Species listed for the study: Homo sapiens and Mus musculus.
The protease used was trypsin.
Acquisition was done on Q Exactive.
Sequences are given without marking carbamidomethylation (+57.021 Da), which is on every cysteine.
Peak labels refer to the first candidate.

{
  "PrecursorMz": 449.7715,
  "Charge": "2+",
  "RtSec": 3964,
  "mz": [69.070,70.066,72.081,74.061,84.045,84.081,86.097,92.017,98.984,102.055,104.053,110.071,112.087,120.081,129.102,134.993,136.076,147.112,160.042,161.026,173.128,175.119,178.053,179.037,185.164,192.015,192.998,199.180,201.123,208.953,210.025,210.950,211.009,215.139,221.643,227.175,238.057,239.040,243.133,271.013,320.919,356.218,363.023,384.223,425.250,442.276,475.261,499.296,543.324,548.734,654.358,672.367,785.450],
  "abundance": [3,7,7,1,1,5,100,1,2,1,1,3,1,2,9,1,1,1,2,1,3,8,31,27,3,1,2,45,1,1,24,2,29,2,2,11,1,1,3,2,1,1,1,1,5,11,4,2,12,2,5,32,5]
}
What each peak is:
y1 +R 175.119
y4 +PGI 442.276
y4(2+) 221.643
y5 +T 543.324
y6 +E 672.367
y7 +I 785.450
b2 +II 227.175
b3 +E 356.218
y4-17 425.250
y6-18 654.358
y7-18(2+) 384.223
a2 199.180
IE-28 internal 215.139
IE internal 243.133
P immonium 70.066
T immonium 74.061
E-18 immonium 84.045
L/I immonium 86.097
E immonium 102.055
R-17 immonium 112.087
Top candidate: IIETPGIR
ID confidence: 98%
Also possible: n/a
PTMs: none | Calculated monoisotopic mass: 897.5284 Da | Explained intensity: 59% | Cleavages seen: 5 of 7 | Measured neutral mass: 897.528 Da | Stretches of unproven order: P5-I7